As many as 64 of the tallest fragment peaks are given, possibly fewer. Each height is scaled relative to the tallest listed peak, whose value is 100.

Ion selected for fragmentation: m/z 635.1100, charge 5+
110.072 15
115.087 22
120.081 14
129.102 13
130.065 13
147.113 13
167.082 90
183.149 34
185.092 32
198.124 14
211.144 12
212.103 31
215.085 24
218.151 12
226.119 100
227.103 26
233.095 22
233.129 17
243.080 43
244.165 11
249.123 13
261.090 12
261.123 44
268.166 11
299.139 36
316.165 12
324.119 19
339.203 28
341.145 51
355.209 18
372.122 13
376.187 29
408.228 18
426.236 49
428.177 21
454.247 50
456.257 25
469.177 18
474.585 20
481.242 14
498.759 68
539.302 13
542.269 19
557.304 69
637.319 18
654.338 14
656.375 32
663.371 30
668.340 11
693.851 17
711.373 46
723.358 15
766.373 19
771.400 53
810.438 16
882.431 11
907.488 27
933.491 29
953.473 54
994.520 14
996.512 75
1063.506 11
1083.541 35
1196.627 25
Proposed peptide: EMEPLGWIHTQPNESPQLSPQDVTTHAK as its M+1 isotope
Chance of being right: 85%
Close rivals: none of these (prob. 15%)
Chemical formula: C138H212N38O46S
Calculated monoisotopic mass: 3169.5139 Da
Share of listed intensity explained: 48%
Species: Homo sapiens
What each peak is: 110.072: immonium H; 129.102: y1-H2O; 147.113: y1; 218.151: y2; 233.095: a2; 243.080: b2-H2O; 261.090: b2; 268.166: int PLG; 339.203: int PQL; 341.145: int PNE; 355.209: y3; 372.122: b3-H2O; 426.236: int SPQL; 428.177: int PNES; 454.247: int PLGW; 456.257: y4; 469.177: b4-H2O; 474.585: y13 3+; 498.759: y9 2+; 557.304: y5; 654.338: y12-NH3 2+; 656.375: y6; 711.373: y13 2+; 771.400: y7; 882.431: y8-NH3; 996.512: y9; 1083.541: y10; 1196.627: y11

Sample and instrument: The sample material stems from Homo sapiens. Digest: trypsin. Ions fragmented via HCD.